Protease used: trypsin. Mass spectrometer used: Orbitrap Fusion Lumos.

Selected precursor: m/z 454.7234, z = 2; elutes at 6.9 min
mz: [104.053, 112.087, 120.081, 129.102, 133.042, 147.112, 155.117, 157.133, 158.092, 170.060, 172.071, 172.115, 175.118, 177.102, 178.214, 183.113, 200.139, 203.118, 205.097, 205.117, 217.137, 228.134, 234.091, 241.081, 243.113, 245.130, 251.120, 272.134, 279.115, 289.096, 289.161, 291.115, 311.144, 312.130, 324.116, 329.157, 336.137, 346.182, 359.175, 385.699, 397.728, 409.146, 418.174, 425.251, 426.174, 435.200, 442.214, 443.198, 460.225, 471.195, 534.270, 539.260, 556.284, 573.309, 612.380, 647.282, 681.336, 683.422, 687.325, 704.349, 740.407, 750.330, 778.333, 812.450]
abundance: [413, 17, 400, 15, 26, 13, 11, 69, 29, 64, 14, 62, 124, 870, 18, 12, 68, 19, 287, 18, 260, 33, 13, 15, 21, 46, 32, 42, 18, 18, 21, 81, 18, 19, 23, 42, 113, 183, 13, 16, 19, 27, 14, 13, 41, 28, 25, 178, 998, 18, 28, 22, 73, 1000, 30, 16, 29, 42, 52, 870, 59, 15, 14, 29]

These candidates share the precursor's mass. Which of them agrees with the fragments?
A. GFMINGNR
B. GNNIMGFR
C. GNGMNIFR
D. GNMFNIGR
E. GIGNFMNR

Select A (GFMINGNR).

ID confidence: firm, 99%
Fragment matches:
104.053	immonium M
112.087	immonium R-NH3
120.081	immonium F
158.092	y1-NH3
172.071	internal NG
175.118	y1
177.102	a2
200.139	internal IN-CO
205.097	b2
217.137	internal MI-CO
228.134	internal IN
245.130	internal MI
251.120	internal FM-CO
272.134	y2-NH3
279.115	internal FM
289.161	y2
329.157	y3-NH3
336.137	b3
346.182	y3
359.175	internal MIN
442.214	y4-H2O
443.198	y4-NH3
460.225	y4
556.284	y5-NH3
573.309	y5
687.325	y6-NH3
704.349	y6